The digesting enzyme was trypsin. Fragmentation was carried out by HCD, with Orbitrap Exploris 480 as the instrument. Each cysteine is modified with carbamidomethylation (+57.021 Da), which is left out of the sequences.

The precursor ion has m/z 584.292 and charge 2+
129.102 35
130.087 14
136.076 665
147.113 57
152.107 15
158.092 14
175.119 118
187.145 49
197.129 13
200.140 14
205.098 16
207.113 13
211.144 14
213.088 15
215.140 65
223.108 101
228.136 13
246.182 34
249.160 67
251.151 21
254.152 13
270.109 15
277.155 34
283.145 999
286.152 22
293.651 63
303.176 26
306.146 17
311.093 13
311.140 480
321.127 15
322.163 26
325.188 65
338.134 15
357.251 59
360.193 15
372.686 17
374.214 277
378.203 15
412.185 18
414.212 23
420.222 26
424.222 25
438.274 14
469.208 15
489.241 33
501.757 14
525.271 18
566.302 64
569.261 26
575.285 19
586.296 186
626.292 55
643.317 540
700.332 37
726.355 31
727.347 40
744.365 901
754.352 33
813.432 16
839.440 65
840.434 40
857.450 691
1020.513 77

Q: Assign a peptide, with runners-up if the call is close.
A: FYLTGPDAQR
Reliability: 99%

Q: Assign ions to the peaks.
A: 175.119: y1 +R | 303.176: y2 +Q | 374.214: y3 +A | 489.241: y4 +D | 586.296: y5 +P | 293.651: y5^2+ | 643.317: y6 +G | 322.163: y6^2+ | 744.365: y7 +T | 372.686: y7^2+ | 857.450: y8 +L | 1020.513: y9 +Y | 311.140: b2 +FY | 424.222: b3 +L | 525.271: b4 +T | 158.092: y1-NH3 | 286.152: y2-NH3 | 626.292: y6-NH3 | 726.355: y7-H2O | 839.440: y8-H2O | 420.222: y8-H2O^2+ | 501.757: y9-H2O^2+ | 283.145: a2 | 575.285: precursor-H2O^2+ | 187.145: int(LT-CO) | 197.129: int(LT-H2O) | 213.088: int(PD) | 215.140: int(LT) | 249.160: int(YL-CO) | 270.109: int(GPD) | 277.155: int(YL) | 360.193: int(YLT-H2O) | 378.203: int(YLT) | 412.185: int(PDAQ) | 136.076: immonium Y

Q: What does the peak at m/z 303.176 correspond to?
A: The ion y2 gives the peak at m/z 303.176; it corresponds to the last 2 residues (QR), charge 1+.

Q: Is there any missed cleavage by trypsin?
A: No missed sites.

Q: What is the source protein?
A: Sarcosine dehydrogenase, mitochondrial (A0A8R2AUL4), residues 551 to 560.